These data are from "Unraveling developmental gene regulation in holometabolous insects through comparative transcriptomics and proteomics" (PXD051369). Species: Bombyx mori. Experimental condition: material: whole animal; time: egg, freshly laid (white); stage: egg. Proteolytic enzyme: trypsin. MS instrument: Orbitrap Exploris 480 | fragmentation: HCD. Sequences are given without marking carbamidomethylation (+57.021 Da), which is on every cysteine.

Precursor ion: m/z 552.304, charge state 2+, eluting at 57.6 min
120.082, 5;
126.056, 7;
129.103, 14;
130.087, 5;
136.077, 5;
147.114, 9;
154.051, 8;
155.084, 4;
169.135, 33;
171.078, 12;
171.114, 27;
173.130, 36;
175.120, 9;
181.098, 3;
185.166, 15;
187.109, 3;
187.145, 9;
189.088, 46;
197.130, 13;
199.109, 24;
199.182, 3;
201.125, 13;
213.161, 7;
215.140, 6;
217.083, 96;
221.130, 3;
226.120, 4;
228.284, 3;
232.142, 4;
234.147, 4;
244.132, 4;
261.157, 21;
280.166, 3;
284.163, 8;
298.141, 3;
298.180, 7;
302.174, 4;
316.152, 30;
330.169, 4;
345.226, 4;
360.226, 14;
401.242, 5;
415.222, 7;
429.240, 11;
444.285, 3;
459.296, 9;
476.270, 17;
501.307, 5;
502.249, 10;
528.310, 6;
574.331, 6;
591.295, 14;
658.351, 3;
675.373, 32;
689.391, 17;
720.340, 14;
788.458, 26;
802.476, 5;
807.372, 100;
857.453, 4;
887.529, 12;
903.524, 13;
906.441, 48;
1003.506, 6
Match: SEVITN[+0.9840]VVNK
Probability: 0.99
Modified residues: deamidation on N6 | Calculated monoisotopic mass: 1102.5870 Da | Explained intensity: 39% | Bond coverage: 7 of 9 | Observed mass: 1102.593 Da | Residues whose order the peaks leave open: S1-E2, T5-N6
Peak annotations:
  147.114 y1
  261.157 y2
  360.226 y3
  459.296 y4
  675.373 y6
  788.458 y7
  887.529 y8
  217.083 b2
  316.152 b3
  429.240 b4
  129.103 y1-H2O
  130.087 y1-NH3
  244.132 y2-NH3
  658.351 y6-NH3
  298.141 b3-H2O
  189.088 a2
  401.242 a4
  330.169 ITN[+0.9840] internal
  415.222 TN[+0.9840]VV internal